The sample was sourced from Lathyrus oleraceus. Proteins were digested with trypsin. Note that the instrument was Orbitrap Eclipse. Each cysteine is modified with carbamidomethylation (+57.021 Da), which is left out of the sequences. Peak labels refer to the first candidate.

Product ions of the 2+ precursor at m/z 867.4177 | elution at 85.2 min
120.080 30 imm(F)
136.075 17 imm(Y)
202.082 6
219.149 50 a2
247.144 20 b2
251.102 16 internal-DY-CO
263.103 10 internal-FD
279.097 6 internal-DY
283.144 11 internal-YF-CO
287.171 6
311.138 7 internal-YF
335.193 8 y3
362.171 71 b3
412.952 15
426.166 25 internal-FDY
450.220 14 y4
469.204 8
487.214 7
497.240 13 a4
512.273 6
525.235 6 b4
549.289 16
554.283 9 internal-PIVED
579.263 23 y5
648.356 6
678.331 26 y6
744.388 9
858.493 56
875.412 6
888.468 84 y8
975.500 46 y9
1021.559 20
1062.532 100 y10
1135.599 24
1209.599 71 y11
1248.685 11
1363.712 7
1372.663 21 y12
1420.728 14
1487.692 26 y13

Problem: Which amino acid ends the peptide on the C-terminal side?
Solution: K (lysine).

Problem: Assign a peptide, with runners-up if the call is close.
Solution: VFDYFSSPIVEDSTK
Chance of being right: 0.99
Also possible: none in contention
Likely co-fragmented peptide: SGGLGDLNYPLVSDVTK (2+, m/z 867.95): b3 202.082, b6 487.214, y5 549.289, y6 648.356, y8 858.493, y9 1021.559, y10 1135.599, y11 1248.685, y12 1363.712, y13 1420.728